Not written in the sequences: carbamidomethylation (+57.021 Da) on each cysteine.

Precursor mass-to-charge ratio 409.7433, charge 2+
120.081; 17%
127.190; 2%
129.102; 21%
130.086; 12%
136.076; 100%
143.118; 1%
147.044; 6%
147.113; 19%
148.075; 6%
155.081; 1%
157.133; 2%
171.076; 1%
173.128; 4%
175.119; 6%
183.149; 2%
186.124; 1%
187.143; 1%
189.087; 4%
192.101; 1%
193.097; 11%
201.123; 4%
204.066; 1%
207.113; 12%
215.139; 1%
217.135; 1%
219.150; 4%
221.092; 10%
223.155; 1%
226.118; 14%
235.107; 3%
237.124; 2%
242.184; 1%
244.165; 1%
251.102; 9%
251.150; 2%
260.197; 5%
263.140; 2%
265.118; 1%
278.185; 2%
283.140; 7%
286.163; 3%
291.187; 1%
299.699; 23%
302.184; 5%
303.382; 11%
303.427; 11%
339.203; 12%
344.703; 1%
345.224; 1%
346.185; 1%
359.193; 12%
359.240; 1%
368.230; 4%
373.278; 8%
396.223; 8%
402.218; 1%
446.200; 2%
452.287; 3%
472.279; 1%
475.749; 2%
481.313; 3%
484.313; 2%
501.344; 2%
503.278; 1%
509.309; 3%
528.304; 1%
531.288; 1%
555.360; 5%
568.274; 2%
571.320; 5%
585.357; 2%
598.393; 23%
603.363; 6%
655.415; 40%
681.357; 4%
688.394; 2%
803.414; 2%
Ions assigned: y1 +K (147.113); y2 +L (260.197); y3 +I (373.278); y4 +Q (501.344); y5 +P (598.393); y5 2+ (299.699); y6 +G (655.415); b2 +YG (221.092); b4 +PQ (446.200); y1-H2O (129.102); y1-NH3 (130.086); y4-NH3 (484.313); y5-NH3 2+ (291.187); a2 (193.097); int. GP (155.081); int. PQ (226.118); int. GPQ (283.140); int. PQI (339.203); int. GPQI (396.223); int. PQIL (452.287); imm. Y (136.076)
Peptide: YGPQILK
P(correct): 99%
Modified residues: none
Monoisotopic mass: 817.4698 Da
Precursor mass error: +2.8 ppm
Bond coverage: 6 of 6
Stretches of unproven order: none

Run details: Protease used: trypsin. Frag. method: HCD.